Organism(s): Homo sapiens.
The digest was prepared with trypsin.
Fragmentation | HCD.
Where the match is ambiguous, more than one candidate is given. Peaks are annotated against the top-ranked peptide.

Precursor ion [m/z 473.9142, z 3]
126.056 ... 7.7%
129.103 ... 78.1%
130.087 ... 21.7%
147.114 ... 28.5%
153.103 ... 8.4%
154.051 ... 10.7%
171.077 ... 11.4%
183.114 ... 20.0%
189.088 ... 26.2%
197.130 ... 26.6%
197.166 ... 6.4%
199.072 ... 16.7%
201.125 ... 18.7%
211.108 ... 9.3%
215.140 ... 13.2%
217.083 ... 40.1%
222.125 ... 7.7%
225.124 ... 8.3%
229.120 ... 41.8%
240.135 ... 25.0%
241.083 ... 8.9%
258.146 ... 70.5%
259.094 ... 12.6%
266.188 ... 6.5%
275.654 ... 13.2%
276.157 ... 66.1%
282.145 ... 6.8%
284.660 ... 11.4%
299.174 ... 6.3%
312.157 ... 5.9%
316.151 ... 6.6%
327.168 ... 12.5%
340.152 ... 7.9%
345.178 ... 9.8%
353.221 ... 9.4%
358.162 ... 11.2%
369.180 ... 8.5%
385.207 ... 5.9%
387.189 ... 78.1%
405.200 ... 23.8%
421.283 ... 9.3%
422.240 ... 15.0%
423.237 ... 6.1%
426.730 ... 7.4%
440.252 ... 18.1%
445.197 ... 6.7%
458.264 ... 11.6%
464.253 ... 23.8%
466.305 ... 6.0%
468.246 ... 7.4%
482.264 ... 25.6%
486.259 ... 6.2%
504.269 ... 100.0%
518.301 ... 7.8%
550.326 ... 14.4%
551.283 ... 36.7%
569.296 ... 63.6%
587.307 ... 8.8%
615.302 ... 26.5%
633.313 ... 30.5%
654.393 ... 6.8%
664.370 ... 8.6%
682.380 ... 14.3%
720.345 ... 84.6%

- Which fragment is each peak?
  y1: 147.114
y2: 276.157
y3: 405.200
y4: 504.269
y5: 633.313
y6: 720.345
b5: 587.307
y1-H2O: 129.103
y1-NH3: 130.087
y2-H2O: 258.146
y3-H2O: 387.189
y4-H2O: 486.259
y5-H2O: 615.302
b2-H2O: 225.124
b3-H2O: 353.221
b4-H2O: 482.264
b5-H2O: 569.296
b6-H2O: 682.380
b7-H2O^2: 385.207
a2: 215.140
int SL-H2O: 183.114
int ES-CO: 189.088
int ES-H2O: 199.072
int SL: 201.125
int EV-H2O: 211.108
int ES: 217.083
int EV: 229.120
int EE-H2O: 241.083
int EE: 259.094
int SEV: 316.151
int KES-H2O: 327.168
int EVE-H2O: 340.152
int KES: 345.178
int EVE: 358.162
int SEVE: 445.197
int LKES: 458.264

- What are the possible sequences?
  ELKESLSEVEEK (very strong, 99%)

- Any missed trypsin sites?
  1 missed, following K3.